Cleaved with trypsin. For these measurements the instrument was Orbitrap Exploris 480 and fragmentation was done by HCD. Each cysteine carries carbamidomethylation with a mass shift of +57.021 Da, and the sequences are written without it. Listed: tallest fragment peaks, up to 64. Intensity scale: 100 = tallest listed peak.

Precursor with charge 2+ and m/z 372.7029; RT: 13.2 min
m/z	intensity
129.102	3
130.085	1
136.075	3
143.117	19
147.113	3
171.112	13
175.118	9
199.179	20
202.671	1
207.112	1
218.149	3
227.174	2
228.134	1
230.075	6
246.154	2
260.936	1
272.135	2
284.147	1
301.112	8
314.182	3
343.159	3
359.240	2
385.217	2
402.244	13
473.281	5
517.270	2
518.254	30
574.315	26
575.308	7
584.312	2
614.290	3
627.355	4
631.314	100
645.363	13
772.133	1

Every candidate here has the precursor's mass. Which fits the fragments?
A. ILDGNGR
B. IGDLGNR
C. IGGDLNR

C fits best. How many b and y ions match? 3 for A, 3 for B and 7 for C.

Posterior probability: 95%
Interpreted peaks: 175.118 -> y1; 402.244 -> y3; 517.270 -> y4; 631.314 -> y6; 171.112 -> b2; 228.134 -> b3; 343.159 -> b4; 272.135 -> y2-NH3; 385.217 -> y3-NH3; 614.290 -> y6-NH3; 143.117 -> a2; 230.075 -> int GGD